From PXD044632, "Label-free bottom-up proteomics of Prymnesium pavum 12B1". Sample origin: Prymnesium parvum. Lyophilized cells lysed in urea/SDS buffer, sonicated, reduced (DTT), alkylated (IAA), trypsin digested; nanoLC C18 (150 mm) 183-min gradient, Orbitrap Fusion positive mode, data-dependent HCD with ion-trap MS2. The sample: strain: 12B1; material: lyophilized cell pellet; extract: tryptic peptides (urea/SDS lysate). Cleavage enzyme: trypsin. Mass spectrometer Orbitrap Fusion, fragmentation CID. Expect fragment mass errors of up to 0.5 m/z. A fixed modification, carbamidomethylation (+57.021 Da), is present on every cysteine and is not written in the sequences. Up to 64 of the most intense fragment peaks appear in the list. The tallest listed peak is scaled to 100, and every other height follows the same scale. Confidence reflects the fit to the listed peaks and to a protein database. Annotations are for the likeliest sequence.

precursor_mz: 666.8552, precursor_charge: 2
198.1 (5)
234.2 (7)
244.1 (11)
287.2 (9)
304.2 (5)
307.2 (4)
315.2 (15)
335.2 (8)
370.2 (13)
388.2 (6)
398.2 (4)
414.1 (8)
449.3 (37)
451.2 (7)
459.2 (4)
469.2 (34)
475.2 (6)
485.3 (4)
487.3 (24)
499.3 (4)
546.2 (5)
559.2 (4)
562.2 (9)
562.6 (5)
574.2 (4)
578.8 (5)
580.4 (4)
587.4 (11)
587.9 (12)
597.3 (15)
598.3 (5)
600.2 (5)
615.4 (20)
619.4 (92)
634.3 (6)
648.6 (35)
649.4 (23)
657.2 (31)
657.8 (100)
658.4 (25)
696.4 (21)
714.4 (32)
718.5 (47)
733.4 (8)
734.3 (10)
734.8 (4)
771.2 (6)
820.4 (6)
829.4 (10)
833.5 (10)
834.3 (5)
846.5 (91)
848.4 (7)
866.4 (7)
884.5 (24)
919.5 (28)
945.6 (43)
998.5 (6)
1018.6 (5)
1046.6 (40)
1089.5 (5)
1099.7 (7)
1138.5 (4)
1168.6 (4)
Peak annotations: 198.1 b3-H2O | 234.2 y2 | 287.2 b4 | 335.2 y3 | 370.2 b5-H2O | 388.2 b5 | 449.3 y4 | 469.2 b6-H2O | 487.3 b6 | 562.2 y5 | 587.4 a7 | 587.9 y12^2+ | 597.3 b7-H2O | 615.4 b7 | 619.4 y6 | 657.8 precursor-H2O^2+ | 696.4 b8-H2O | 714.4 b8 | 718.5 y7 | 829.4 y8-NH3 | 846.5 y8 | 866.4 b10-H2O | 884.5 b10 | 945.6 y9 | 998.5 b11 | 1046.6 y10 | 1168.6 b13-H2O
ID: ASGATVQVGINTSK
Chance of being right: 0.99
Elemental formula: C55H97N17O21; Monoisotopic mass: 1331.7045 Da; Backbone bonds with an ion: 10 of 13; Protein match: KOW domain-containing protein (AB1Y20_018822, A0AB34JSG5); Residues: 89-102; Organism: Prymnesium parvum; Neutral mass: 1331.696 Da; Residues whose order the peaks leave open: A1-S2, G3-A4, S13-K14